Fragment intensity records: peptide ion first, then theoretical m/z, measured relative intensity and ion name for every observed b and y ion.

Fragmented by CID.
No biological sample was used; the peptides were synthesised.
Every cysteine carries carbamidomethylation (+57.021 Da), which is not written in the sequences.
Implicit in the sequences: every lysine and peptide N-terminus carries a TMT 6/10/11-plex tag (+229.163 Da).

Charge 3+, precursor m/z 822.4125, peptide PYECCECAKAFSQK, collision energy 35
376.276	37	y(1)+
490.286	17	b(2)+
504.334	17	y(2)+
583.869	34	y(6)++
591.366	71	y(3)+
619.329	80	b(3)+
699.402	74	y(8)++
738.435	66	y(4)+
763.924	37	y(9)++
779.360	29	b(4)+
809.472	69	y(5)+
828.883	60	b(9)++
843.939	14	y(10)++
864.401	63	b(10)++
923.954	100	y(11)++
937.936	40	b(11)++
939.390	14	b(5)+
981.452	29	b(12)++
988.476	31	y(12)++
1045.481	43	b(13)++
1068.433	37	b(6)+
1070.007	37	y(13)++
1166.730	11	y(6)+
1228.463	11	b(7)+
1237.767	3	y(7)+
1299.500	17	b(8)+
1397.797	9	y(8)+
1656.758	3	b(9)+
1727.796	3	b(10)+

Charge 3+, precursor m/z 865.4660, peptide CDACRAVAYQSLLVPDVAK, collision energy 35
376.276	7	y(1)+
379.734	2	y(5)++
447.313	5	y(2)+
505.228	5	b(2)+
531.755	2	b(7)++
546.381	15	y(3)+
567.273	2	b(8)++
576.265	1	b(3)+
648.805	3	b(9)++
649.898	1	y(10)++
661.408	5	y(4)+
712.834	13	b(10)++
736.296	2	b(4)+
756.350	18	b(11)++
758.461	81	y(5)+
766.948	2	y(12)++
812.892	27	b(12)++
816.482	2	y(13)++
857.529	7	y(6)+
869.434	42	b(13)++
918.969	100	b(14)++
930.051	2	y(15)++
970.613	7	y(7)+
1010.067	2	y(16)++
1025.008	12	b(16)++
1045.585	7	y(17)++
1062.502	2	b(7)+
1074.543	5	b(17)++
1083.698	2	y(8)+
1103.099	1	y(18)++
1110.061	4	b(18)++
1133.539	2	b(8)+
1170.729	2	y(9)+
1296.603	1	b(9)+
1836.930	2	b(14)+

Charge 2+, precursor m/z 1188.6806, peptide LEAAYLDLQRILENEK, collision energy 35
376.276	23	y(1)+
472.297	23	b(2)+
505.318	8	y(2)+
543.334	15	b(3)+
614.371	23	b(4)+
619.361	31	y(3)+
686.411	23	y(9)++
748.404	15	y(4)+
777.434	23	b(5)+
861.488	15	y(5)+
890.518	15	b(6)+
953.036	54	y(14)++
974.572	8	y(6)+
1005.545	100	b(7)+
1017.557	8	y(15)++
1130.673	15	y(7)+
1371.816	92	y(9)+
1402.789	8	b(10)+
1486.843	15	y(10)+
1599.927	15	y(11)+
1628.957	15	b(12)+
1758.000	31	b(13)+
1762.990	8	y(12)+
1905.064	15	y(14)+

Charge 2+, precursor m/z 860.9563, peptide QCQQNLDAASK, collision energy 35
358.229	23	b(1)+
360.708	2	y(5)++
376.276	17	y(1)+
463.308	27	y(2)+
474.272	2	y(7)++
518.259	11	b(2)+
534.345	13	y(3)+
602.330	3	y(9)++
605.382	100	y(4)+
646.318	14	b(3)+
682.346	18	y(10)++
720.409	25	y(5)+
774.377	24	b(4)+
833.493	22	y(6)+
888.419	19	b(5)+
947.536	11	y(7)+
1001.504	15	b(6)+
1075.594	6	y(8)+
1116.531	99	b(7)+
1187.568	15	b(8)+
1203.653	6	y(9)+
1258.605	20	b(9)+
1345.637	11	b(10)+
1363.684	19	y(10)+

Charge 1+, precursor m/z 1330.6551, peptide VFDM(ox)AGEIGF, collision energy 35
476.307	5	b(2)+
591.334	63	b(3)+
738.369	8	b(4)+
809.406	11	b(5)+
866.428	7	b(6)+
995.471	70	b(7)+
1002.424	3	y(9)+
1108.555	100	b(8)+
1165.576	31	b(9)+

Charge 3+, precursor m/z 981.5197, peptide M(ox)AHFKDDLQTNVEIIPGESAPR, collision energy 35
377.206	9	b(1)+
430.241	14	y(4)+
602.831	23	b(6)++
660.345	50	b(7)++
713.358	82	y(7)+
716.887	14	b(8)++
780.916	27	b(9)++
826.442	23	y(8)+
888.461	27	b(11)++
927.466	64	y(17)++
937.995	50	b(12)++
939.526	50	y(9)+
1002.517	27	b(13)++
1059.059	50	b(14)++
1068.568	27	y(10)+
1106.095	5	y(18)++
1115.601	100	b(15)++
1167.637	14	y(11)+
1179.629	14	y(19)++
1257.159	14	b(18)++
1281.680	9	y(12)+
1283.677	18	y(21)++
1382.727	9	y(13)+
1384.720	9	b(21)++
1623.870	27	y(15)+
1738.897	9	y(16)+

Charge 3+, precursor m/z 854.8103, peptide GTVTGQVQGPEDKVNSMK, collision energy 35
287.192	4	b(1)+
376.276	31	y(1)+
388.239	10	b(2)+
487.308	18	b(3)+
507.316	8	y(2)+
582.862	100	y(6)++
588.355	18	b(4)+
594.348	18	y(3)+
640.376	20	y(7)++
645.377	12	b(5)+
704.897	6	y(8)++
708.391	35	y(4)+
753.424	6	y(9)++
773.435	45	b(6)+
781.934	37	y(10)++
807.460	31	y(5)+
872.504	25	b(7)+
878.486	22	b(13)++
895.498	22	y(12)++
928.020	14	b(14)++
959.527	4	y(13)++
985.041	12	b(15)++
988.038	14	y(14)++
1000.562	27	b(8)+
1028.557	12	b(16)++
1038.562	33	y(15)++
1057.584	16	b(9)+
1088.096	8	y(16)++
1094.078	10	b(17)++
1138.620	4	y(17)++
1154.637	2	b(10)+
1164.718	10	y(6)+
1279.744	4	y(7)+
1283.679	8	b(11)+
1398.706	39	b(12)+
1408.787	6	y(8)+
1505.840	4	y(9)+
1562.861	8	y(10)+